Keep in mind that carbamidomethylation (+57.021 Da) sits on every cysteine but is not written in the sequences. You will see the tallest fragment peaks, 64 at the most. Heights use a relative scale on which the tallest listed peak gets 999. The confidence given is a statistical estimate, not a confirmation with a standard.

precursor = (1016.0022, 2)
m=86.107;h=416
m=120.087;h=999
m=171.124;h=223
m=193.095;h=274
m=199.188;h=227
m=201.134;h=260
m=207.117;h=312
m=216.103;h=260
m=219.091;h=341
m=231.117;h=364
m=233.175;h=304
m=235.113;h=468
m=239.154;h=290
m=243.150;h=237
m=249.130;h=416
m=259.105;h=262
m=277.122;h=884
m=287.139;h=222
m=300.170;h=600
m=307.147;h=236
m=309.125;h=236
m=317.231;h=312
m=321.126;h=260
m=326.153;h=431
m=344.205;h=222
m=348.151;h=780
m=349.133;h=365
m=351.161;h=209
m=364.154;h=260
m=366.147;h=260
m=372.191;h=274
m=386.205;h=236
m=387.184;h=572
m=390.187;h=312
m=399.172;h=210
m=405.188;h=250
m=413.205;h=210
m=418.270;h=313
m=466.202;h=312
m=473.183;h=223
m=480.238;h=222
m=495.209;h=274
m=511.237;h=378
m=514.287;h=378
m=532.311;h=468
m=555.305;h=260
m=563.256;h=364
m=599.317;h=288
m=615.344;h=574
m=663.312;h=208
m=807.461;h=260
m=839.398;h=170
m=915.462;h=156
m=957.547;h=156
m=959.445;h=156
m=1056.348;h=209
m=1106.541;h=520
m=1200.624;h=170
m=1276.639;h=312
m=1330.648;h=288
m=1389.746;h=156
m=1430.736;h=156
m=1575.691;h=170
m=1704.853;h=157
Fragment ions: 317.231 y3 +GIK; 418.270 y4 +T; 532.311 y5 +N; 807.461 y7 +FQ; 1106.541 y10 +GLE; 1276.639 y12 +GI; 1389.746 y13 +I; 366.147 b3 +MSF; 495.209 b4 +E; 514.287 y5-H2O; 348.151 b3-H2O
Best hit: MSFEFIGIGLEFQNTGIK
Estimated confidence: 0.99
Molecular formula: C94H143N21O27S
Share of listed intensity explained: 20%
Bonds covered: 9 of 17
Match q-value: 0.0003
Protein's organism: Helicobacter pylori
Neutral mass: 2029.990 Da
Residues the ladder does not order: M1-F3, G7-I8, G9-E11, F12-Q13, G16-K18

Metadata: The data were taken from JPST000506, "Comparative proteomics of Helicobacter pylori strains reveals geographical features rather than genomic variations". Proteins were cut into peptides with trypsin.